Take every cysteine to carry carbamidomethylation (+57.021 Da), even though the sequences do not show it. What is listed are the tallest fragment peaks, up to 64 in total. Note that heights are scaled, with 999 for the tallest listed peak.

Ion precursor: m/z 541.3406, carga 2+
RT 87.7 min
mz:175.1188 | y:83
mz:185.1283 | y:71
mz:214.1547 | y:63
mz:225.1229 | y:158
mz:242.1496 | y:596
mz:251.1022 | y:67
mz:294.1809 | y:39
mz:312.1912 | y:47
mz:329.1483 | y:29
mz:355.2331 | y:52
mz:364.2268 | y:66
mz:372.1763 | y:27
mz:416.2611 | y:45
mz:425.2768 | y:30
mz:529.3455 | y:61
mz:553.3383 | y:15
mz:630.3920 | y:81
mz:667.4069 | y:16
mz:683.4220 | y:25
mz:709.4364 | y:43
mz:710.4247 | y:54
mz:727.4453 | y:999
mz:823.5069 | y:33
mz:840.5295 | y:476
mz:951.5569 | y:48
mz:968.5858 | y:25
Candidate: IQLPTLLQR
Confidence: 99%
Close rivals: none close
Calculated monoisotopic mass: 1080.6655 Da | Error: +1.0 ppm | Bond coverage: 7 of 8 | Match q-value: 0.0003 | Protein match: Complement C3 (LOC106569365, A0A1S3LZ12) | Taxon: Salmo salar | Neutral mass: 1080.667 Da | Residues the ladder does not order: L7-Q8
Marked peaks: 727.4453 -> y6 | 242.1496 -> b2 | 840.5295 -> y7 | 225.1229 -> b2-NH3 | 175.1188 -> y1 | 630.3920 -> y5 | 364.2268 -> y6++ | 214.1547 -> a2 | 529.3455 -> y4 | 710.4247 -> y6-NH3 | 355.2331 -> b3 | 951.5569 -> y8-NH3 | 312.1912 -> LPT internal | 416.2611 -> y3 | 709.4364 -> y6-H2O | 294.1809 -> LPT-H2O internal | 823.5069 -> y7-NH3 | 425.2768 -> LPTL internal | 968.5858 -> y8 | 553.3383 -> b5

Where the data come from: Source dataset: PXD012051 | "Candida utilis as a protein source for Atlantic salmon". Sample species: Salmo salar. Experimental condition: material: blood plasma. Digestion of the proteins employed trypsin. Acquired on Q Exactive.